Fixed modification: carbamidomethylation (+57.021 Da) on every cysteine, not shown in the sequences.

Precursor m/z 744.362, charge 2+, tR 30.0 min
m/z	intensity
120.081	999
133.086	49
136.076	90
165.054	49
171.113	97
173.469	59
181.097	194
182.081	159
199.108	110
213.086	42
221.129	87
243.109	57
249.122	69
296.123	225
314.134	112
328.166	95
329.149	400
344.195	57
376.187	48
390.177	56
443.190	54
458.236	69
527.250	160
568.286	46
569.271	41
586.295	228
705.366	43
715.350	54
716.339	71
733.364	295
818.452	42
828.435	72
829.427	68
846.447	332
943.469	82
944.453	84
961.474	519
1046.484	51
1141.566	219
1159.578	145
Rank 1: K(+114.04)TNGAFIDPTFY
Match probability: 99%
Modified residues: a diglycine remnant of ubiquitin on K1
Theoretical neutral mass: 1486.7092 Da
Bonds covered: 8 of 11
Precursor neutral mass: 1486.709 Da
Termini: one end was not made by the enzyme
Assigned peaks: {"y1": 182.081, "y2": 329.149, "y4": 527.250, "b2": 344.195, "b3": 458.236, "b5": 586.295, "b6": 733.364, "b7": 846.447, "b8": 961.474, "b10": 1159.578, "b5-H2O": 568.286, "b5-NH3": 569.271, "b6-H2O": 715.350, "b6-NH3": 716.339, "b7-H2O": 828.435, "b7-NH3": 829.427, "b8-H2O": 943.469, "b8-NH3": 944.453, "b10-H2O": 1141.566, "a6": 705.366, "a7": 818.452, "int. PT-CO": 171.113, "int. PT-H2O": 181.097, "int. PT": 199.108, "int. DP": 213.086, "int. TF-CO": 221.129, "int. NGA": 243.109, "int. TF": 249.122, "int. DPT-H2O": 296.123, "int. DPT": 314.134, "int. FID": 376.187, "int. NGAF": 390.177, "imm F": 120.081, "imm Y": 136.076}

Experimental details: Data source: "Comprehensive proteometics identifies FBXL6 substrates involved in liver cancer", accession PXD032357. Species of origin: Mus musculus. Conditions of this sample: material: liver tissue; health: hepatocellular carcinoma. The sample was digested using trypsin. Instrument = Orbitrap Fusion; fragmentation = HCD.